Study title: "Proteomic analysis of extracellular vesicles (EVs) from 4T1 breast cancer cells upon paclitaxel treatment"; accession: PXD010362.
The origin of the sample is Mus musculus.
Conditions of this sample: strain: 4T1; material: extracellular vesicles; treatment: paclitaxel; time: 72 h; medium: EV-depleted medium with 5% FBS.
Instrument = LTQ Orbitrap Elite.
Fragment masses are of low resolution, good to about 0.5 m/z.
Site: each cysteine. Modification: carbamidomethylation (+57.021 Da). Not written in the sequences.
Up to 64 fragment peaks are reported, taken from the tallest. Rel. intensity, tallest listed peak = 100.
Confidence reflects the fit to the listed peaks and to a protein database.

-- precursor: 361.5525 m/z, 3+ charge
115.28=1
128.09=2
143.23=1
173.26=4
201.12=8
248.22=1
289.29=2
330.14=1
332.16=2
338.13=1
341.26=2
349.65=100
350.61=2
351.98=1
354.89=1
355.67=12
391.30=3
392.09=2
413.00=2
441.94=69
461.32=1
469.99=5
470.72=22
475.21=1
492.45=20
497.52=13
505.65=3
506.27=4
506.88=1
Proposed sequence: no reliable match